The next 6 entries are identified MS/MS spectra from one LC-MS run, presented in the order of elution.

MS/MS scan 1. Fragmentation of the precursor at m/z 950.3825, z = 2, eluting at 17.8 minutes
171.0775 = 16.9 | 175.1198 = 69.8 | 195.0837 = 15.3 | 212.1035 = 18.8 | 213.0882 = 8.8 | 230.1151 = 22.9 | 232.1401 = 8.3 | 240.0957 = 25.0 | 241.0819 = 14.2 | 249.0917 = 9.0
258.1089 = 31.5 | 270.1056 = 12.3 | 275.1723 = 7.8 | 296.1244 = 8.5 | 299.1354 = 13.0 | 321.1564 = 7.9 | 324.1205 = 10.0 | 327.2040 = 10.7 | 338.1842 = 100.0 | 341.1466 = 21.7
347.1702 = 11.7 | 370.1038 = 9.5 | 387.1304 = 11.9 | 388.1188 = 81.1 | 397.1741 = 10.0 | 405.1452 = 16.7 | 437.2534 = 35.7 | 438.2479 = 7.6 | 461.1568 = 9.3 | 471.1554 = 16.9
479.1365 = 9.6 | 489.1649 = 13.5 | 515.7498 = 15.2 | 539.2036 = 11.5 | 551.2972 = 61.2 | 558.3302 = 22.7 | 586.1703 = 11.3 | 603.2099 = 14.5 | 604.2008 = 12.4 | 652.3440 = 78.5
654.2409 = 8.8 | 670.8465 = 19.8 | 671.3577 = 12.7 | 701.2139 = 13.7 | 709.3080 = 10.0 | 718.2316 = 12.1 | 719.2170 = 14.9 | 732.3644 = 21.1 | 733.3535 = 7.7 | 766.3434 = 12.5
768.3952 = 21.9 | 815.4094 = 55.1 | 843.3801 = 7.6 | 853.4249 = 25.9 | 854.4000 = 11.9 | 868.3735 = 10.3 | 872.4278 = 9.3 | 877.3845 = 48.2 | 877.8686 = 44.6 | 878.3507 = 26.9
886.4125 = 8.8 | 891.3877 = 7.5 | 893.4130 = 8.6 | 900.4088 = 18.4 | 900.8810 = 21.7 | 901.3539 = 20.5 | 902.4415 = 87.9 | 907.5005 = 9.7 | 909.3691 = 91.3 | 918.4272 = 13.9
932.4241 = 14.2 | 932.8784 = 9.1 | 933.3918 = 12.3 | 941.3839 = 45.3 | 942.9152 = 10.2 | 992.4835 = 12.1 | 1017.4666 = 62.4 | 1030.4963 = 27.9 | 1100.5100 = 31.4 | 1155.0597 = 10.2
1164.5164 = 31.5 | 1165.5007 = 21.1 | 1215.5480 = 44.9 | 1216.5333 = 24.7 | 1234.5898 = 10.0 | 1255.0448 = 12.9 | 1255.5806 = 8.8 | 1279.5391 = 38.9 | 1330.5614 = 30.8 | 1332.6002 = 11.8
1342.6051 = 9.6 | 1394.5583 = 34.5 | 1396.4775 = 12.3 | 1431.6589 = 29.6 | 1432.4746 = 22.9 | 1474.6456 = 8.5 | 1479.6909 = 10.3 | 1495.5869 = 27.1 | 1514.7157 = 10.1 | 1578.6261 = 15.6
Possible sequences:
1) QEM[Oxidation]TDDM[Oxidation]DSYTNVYR: 0.99
Calculated monoisotopic mass: 1898.7299 Da
Error: +10.8 ppm
Residues whose order the peaks leave open: Q1-E2, D6-M7
Ions assigned:
mz,ion
175.12,y1
230.12,a2
240.10,b2-H2O
241.08,b2-NH3
249.09,int M[Oxidation]T
258.11,b2
321.16,y2-NH3
338.18,y2
341.15,b3-CH4SO
388.12,b3-NH3
405.15,b3
437.25,y3
489.16,b4-NH3
551.30,y4
603.21,b5-H2O
604.20,b5-NH3
652.34,y5
718.23,b6-H2O
719.22,b6-NH3
815.41,y6
902.44,y7
1017.47,y8
1100.51,y9-CH4SO
1279.54,y10
1330.56,y11-CH4SO
1394.56,y11

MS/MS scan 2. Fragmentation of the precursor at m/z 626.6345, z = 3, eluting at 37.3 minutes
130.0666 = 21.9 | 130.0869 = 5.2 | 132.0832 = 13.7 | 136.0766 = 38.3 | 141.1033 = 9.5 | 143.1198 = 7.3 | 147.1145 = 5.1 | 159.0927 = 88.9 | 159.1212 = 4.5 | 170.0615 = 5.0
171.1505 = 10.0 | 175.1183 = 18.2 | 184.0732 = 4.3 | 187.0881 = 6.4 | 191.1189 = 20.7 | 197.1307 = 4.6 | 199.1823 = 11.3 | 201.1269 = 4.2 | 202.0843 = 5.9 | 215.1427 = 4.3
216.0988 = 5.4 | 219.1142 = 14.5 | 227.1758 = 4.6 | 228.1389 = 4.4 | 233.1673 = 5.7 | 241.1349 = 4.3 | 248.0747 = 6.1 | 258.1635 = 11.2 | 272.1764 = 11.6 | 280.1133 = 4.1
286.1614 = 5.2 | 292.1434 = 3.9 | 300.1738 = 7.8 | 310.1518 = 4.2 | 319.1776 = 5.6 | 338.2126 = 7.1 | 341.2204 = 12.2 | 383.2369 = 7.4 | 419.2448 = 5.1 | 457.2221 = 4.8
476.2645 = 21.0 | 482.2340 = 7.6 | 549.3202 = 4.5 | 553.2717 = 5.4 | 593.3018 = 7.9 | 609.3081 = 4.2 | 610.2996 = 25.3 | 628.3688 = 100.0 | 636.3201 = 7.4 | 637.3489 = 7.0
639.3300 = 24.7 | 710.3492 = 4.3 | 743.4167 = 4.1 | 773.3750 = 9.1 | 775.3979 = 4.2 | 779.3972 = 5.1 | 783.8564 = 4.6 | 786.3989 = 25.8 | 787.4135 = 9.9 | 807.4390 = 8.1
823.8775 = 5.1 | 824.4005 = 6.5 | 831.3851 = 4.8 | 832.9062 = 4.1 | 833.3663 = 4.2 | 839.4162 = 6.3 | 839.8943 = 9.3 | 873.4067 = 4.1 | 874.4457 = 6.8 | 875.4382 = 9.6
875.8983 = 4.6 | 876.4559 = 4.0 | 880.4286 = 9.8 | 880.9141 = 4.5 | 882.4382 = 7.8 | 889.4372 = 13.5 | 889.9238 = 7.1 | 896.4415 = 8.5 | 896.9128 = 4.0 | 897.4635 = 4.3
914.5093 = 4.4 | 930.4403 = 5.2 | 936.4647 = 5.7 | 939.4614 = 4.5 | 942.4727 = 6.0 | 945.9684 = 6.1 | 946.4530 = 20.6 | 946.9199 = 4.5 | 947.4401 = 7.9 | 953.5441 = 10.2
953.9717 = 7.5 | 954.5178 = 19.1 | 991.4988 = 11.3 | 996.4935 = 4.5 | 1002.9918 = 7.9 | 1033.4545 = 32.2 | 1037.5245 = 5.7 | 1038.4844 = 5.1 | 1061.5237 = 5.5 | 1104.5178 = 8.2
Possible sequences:
1) GPAPVLEYDYYGAYGSR: 0.90
Calculated monoisotopic mass: 1876.8632 Da
Error: +9.8 ppm
Source protein: Sarcosine dehydrogenase, mitochondrial (SARDH, Q9UL12)
Residues whose order the peaks leave open: G1-D9, G15-S16
Ions assigned:
mz,ion
136.08,imm(Y)
175.12,y1
319.18,y3
482.23,y4
553.27,y5
610.30,y6
942.47,b9
1033.45,y9-H2O
Further peaks fit a co-eluting peptide: FASC[Carbamidomethyl]FYGPFR, charge 2, m/z 626.29; its peaks: b2 219.11, y3 419.24, y4 476.26, y5 639.33, y6 786.40

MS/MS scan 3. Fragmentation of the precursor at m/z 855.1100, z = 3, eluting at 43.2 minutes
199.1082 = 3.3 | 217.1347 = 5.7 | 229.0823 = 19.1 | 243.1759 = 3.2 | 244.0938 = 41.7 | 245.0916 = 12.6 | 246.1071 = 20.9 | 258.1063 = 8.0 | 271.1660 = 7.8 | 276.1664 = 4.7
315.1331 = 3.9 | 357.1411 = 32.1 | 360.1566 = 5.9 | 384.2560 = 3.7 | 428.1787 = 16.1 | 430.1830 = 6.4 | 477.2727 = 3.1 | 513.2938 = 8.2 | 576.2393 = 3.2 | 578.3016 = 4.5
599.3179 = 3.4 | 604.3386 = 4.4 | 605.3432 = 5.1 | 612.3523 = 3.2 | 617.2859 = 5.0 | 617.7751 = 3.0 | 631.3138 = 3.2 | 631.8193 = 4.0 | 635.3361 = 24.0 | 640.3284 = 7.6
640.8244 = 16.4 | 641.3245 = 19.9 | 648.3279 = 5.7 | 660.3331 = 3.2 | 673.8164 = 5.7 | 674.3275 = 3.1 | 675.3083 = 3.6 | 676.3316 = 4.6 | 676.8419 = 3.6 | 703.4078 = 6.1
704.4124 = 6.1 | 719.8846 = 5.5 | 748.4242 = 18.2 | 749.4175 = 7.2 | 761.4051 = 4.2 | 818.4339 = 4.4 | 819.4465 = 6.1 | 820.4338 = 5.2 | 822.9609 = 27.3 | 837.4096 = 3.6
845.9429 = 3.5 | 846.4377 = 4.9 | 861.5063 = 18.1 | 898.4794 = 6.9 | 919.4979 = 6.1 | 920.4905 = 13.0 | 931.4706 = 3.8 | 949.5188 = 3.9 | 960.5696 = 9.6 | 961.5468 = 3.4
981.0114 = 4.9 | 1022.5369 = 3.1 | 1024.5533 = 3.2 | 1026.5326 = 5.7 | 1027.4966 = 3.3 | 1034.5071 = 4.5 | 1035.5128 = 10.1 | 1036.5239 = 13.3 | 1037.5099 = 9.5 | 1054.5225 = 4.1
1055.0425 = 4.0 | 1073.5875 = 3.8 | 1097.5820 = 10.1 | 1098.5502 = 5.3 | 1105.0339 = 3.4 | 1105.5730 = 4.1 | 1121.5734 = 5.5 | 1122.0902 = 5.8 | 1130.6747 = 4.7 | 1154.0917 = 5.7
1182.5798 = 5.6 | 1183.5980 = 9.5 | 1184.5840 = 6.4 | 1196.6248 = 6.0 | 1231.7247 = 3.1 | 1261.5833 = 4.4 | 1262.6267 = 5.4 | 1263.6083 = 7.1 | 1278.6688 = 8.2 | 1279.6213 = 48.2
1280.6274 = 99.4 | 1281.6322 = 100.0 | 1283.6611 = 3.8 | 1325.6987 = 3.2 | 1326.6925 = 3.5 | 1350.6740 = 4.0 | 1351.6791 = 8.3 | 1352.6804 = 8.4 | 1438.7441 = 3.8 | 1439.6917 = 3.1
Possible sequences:
1) AADPTFVM[Oxidation]GHAM[Oxidation]ATGLVLIGTGSSVK: 0.90
Calculated monoisotopic mass: 2562.2822 Da
Error: +10.1 ppm
Source protein: Tetratricopeptide repeat protein 38 (TTC38, Q5R3I4)
Residues whose order the peaks leave open: A1-D3, P4-F6, M8-A13, G15-L16, G20-T21, G22-K26
Ions assigned:
mz,ion
258.11,b3
477.27,y5
635.34,y7
748.42,y8
820.43,y17-H2O 2+
861.51,y9
931.47,y19 2+
960.57,y10
981.01,y20 2+
1130.67,y12
1231.72,y13

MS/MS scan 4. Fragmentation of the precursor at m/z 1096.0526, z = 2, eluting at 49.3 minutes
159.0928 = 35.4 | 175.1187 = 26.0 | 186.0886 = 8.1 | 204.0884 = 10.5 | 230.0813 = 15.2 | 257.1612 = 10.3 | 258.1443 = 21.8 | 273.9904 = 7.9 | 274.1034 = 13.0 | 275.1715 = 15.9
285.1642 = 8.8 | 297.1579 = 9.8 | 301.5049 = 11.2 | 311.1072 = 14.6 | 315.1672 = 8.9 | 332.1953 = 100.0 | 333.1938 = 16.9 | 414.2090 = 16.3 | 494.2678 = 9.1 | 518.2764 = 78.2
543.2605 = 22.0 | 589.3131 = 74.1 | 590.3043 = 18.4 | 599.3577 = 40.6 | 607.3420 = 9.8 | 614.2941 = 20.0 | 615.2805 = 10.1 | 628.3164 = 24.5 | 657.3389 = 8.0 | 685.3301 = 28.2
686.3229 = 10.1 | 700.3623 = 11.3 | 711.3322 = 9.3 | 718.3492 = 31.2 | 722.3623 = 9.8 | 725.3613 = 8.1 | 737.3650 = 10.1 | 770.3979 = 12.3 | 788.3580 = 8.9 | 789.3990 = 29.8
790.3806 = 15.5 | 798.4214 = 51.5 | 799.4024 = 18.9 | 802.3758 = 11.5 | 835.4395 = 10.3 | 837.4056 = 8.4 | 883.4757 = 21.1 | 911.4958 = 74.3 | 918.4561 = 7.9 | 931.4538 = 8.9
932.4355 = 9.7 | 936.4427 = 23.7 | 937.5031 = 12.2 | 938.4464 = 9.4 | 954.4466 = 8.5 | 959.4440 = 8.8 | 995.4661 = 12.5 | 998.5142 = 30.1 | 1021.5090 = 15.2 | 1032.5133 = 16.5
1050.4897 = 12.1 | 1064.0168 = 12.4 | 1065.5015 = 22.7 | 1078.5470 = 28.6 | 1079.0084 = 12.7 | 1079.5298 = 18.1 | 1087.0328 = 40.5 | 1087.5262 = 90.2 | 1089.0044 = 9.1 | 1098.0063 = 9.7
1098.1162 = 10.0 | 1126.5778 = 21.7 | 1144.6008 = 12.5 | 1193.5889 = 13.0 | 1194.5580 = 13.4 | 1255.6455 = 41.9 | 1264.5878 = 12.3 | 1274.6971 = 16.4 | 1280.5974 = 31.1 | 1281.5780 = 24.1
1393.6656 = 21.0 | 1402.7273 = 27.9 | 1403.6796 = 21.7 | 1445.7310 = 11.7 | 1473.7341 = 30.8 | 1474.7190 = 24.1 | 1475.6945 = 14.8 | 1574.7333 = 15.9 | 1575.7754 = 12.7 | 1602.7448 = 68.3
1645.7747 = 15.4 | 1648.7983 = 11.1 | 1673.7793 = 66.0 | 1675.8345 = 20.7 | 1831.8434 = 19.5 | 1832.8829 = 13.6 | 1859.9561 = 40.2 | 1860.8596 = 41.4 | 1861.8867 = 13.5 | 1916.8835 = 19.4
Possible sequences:
1) RQEEAALLSQEFAEAWGQK: 0.99
Calculated monoisotopic mass: 2190.0705 Da
Error: +9.2 ppm
Source protein: Angiotensin-converting enzyme (ACE, P12821)
Residues whose order the peaks leave open: R1-Q2, Q18-K19
Ions assigned:
mz,ion
159.09,imm(W)
186.09,int GQ
257.16,y2-H2O
258.14,y2-NH3
275.17,y2
285.16,b2
315.17,y3-NH3
332.20,y3
414.21,b3
518.28,y4
543.26,b4
589.31,y5
614.29,b5
628.32,b11 2+
685.33,b6
718.35,y6
737.37,b13 2+
789.40,y7
798.42,b7
837.41,b15 2+
911.50,b8
918.46,y8-H2O
936.44,y8
998.51,b9
1065.50,y9
1087.03,precursor-H2O 2+
1087.53,precursor-NH3 2+
1126.58,b10
1255.65,b11
1280.60,y11
1393.67,y12
1445.73,a13
1473.73,b13
1602.74,b14
1916.88,b17

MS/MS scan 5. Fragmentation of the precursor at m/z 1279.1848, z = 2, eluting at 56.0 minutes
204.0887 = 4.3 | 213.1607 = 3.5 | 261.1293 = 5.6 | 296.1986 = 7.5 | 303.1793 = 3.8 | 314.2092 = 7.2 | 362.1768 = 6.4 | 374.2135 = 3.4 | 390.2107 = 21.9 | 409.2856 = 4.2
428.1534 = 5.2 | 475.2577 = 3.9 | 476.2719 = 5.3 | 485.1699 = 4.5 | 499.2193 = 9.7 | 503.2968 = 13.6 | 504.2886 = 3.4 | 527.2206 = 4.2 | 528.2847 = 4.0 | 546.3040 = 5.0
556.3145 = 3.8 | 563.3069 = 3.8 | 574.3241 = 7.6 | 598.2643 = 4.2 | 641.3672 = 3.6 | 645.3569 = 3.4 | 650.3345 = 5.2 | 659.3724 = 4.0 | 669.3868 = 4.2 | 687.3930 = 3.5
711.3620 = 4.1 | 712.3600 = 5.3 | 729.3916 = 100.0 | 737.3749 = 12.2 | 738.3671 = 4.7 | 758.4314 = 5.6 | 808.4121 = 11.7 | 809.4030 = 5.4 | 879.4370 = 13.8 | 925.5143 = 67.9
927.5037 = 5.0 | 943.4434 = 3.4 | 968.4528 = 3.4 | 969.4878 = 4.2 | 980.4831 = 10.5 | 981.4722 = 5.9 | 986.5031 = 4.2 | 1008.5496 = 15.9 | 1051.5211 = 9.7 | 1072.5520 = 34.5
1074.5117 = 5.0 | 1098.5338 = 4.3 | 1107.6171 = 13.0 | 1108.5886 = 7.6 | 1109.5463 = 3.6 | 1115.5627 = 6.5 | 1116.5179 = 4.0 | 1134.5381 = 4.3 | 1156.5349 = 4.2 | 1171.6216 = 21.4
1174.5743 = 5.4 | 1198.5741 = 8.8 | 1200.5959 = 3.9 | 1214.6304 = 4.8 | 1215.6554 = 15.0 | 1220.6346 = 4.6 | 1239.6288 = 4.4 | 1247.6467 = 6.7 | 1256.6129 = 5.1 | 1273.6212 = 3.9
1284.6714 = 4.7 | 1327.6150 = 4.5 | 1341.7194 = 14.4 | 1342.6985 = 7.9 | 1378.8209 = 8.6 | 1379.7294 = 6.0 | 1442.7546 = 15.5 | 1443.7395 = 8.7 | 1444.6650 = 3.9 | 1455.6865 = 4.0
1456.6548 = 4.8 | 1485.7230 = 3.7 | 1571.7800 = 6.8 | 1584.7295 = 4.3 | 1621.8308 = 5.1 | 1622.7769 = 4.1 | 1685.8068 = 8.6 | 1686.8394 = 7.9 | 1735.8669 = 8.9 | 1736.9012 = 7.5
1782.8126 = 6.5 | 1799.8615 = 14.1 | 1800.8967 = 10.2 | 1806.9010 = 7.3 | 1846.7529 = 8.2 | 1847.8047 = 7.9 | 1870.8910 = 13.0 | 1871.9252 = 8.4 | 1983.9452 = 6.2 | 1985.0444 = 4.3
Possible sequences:
1) LVTIM[Oxidation]LANNETGIVM[Oxidation]PVPEISQR: 0.99
Calculated monoisotopic mass: 2556.3291 Da
Error: +10.1 ppm
Source protein: Selenocysteine lyase (SCLY, Q96I15)
Residues whose order the peaks leave open: L1-V2, I4-M5, L6-E10, G12-I13, P16-V17, P18-E19, Q22-R23
Ions assigned:
mz,ion
213.16,b2
261.13,int IM[Oxidation]
296.20,b3-H2O
303.18,y2
314.21,b3
362.18,int TIM[Oxidation]
374.21,int IM[Oxidation]L
390.21,y3
409.29,b4-H2O
475.26,int TIM[Oxidation]L
503.30,y4
556.31,b5-H2O
574.32,b5
712.36,y6-NH3
729.39,y6
925.51,y8
1008.55,y9-CH4SO
1072.55,y9
1098.53,b10-NH3
1107.62,y10-CH4SO
1115.56,b10
1171.62,y10
1256.61,b12-NH3
1341.72,y12
1442.75,y13

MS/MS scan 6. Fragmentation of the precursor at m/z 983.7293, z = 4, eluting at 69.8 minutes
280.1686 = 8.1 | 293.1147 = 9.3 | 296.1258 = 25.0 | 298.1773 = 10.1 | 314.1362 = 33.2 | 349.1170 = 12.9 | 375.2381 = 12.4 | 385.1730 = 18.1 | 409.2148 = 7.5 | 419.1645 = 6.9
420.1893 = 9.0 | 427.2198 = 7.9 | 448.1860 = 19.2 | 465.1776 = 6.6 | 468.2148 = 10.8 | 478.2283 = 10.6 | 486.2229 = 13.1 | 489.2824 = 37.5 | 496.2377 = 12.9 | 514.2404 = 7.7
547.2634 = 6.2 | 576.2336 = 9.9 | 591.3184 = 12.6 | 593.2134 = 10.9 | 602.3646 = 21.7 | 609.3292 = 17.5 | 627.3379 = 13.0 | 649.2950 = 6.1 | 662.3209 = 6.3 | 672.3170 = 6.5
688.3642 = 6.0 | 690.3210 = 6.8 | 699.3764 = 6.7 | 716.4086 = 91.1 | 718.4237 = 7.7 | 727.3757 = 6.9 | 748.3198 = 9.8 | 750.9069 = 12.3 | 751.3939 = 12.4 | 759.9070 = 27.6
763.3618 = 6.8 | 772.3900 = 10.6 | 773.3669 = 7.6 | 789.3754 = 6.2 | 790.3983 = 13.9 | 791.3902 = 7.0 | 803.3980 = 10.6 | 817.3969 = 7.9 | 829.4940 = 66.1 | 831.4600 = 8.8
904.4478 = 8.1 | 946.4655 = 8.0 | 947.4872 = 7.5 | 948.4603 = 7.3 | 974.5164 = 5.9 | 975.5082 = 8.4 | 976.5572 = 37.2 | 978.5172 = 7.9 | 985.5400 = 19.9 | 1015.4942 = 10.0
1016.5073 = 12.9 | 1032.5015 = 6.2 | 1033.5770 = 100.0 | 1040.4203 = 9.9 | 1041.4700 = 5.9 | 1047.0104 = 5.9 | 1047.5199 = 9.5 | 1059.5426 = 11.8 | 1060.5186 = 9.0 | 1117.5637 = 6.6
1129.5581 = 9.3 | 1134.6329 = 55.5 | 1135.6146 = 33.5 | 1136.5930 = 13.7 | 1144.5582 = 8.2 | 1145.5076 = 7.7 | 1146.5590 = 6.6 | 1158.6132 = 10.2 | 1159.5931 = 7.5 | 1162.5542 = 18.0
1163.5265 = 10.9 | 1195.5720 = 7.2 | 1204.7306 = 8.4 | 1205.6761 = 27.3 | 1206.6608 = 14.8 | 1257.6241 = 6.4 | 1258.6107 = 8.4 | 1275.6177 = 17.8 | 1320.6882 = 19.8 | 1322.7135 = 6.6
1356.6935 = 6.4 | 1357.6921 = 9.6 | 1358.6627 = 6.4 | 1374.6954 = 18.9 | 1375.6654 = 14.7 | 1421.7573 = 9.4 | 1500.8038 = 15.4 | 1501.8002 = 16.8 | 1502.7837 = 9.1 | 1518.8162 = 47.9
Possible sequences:
1) ESPLSLYNEELVSM[Oxidation]NVQGDYEPTDATGFININSLR: 0.99
Calculated monoisotopic mass: 3930.8469 Da
Error: +10.5 ppm
Source protein: Argininosuccinate synthase (ASS1, P00966)
Residues whose order the peaks leave open: E1-P3, S5-L6, E9-L11, S13-M14, N15-E21, S33-R35
Ions assigned:
mz,ion
280.17,int SPL-H2O
293.11,int YE
296.13,b3-H2O
298.18,int SPL
314.14,b3
349.12,int SM[Oxidation]N
375.24,y3
385.17,int PTDA
409.21,b4-H2O
427.22,b4
448.19,int VSM[Oxidation]N
486.22,int NEEL
489.28,y4
496.24,b5-H2O
602.36,y5
609.33,b6-H2O
627.34,b6
699.38,y6-NH3
716.41,y6
750.91,y14-H2O 2+
751.39,y14-NH3 2+
759.91,y14 2+
772.39,b7-H2O
790.40,b7
829.49,y7
904.45,b8
976.56,y8
1015.49,b9-H2O
1033.58,y9
1047.01,y19-H2O 2+
1047.52,y19-H2O 2+ isotope
1134.63,y10
1145.51,b10-NH3
1162.55,y21 2+
1205.68,y11
1257.62,b11-H2O
1258.61,b11-NH3
1275.62,b11
1320.69,y12
1356.69,b12-H2O
1357.69,b12-H2O isotope
1374.70,b12
1421.76,y13
1500.80,y14-H2O
1501.80,y14-NH3
1518.82,y14

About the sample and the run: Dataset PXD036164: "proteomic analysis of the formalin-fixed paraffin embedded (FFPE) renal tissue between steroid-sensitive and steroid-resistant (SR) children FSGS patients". Material from Homo sapiens was analysed. Pediatric focal segmental glomerulosclerosis patients were compared by steroid response to find proteins and pathways linked to steroid resistance. Formalin-fixed paraffin-embedded renal biopsies from steroid-sensitive and steroid-resistant patients were profiled by label-free LC-MS/MS proteomics. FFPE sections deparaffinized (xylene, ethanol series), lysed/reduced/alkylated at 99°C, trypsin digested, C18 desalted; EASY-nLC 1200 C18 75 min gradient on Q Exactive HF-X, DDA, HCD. Recorded for this sample: material: kidney biopsy, formalin-fixed paraffin-embedded; clinical group: focal segmental glomerulosclerosis (children). Protease for the digest: trypsin. The method of fragmentation was HCD.